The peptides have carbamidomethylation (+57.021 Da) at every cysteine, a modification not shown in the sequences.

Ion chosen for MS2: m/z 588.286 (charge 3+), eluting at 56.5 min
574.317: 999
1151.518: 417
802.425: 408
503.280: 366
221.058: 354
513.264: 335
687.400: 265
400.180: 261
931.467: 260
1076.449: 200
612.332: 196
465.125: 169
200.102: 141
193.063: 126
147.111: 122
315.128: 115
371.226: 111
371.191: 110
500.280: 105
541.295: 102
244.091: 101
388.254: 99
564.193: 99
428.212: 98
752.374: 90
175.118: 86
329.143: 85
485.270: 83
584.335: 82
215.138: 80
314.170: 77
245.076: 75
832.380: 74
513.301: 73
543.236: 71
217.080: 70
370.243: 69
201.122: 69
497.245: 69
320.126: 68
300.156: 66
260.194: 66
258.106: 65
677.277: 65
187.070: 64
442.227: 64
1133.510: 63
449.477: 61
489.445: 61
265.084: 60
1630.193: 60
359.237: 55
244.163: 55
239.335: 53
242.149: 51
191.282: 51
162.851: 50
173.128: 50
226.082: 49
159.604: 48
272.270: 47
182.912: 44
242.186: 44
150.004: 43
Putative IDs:
  AAGAELVGM[Dioxidation]EDLADQIK [85%]
Mods: dioxidation on M9
Elemental formula: C73H123N19O29S
Share of listed intensity explained: 78%
Observed mass: 1761.836 Da
Stretches of unproven order: A1-G3, A4-E5, G8-M9
Peak assignments: 147.11 is y1; 187.07 is internal-AD; 193.06 is internal-GM[Dioxidation]-CO; 200.10 is b3; 217.08 is internal-ED-CO; 221.06 is internal-GM[Dioxidation]; 242.15 is internal-QI; 242.19 is y2-H2O; 244.09 is internal-DQ; 245.08 is internal-ED; 258.11 is internal-GAE; 260.19 is y2; 300.16 is internal-DLA; 314.17 is internal-AEL; 315.13 is internal-ADQ; 320.13 is internal-VGM[Dioxidation]; 329.14 is internal-AGAE; 370.24 is y3-H2O; 371.19 is internal-GAEL; 371.23 is y3-NH3; 388.25 is y3; 400.18 is b5; 428.21 is internal-LADQ; 465.13 is internal-GM[Dioxidation]ED; 485.27 is y4-H2O; 503.28 is y4; 513.26 is b6; 574.32 is y5; 584.34 is a7; 612.33 is b7; 687.40 is y6; 802.43 is y7; 832.38 is b9; 931.47 is y8; 1076.45 is b11; 1133.51 is y10-H2O; 1151.52 is y10

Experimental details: Protease for the digest: trypsin. Fragmentation by HCD; spectra measured on Orbitrap Fusion Lumos.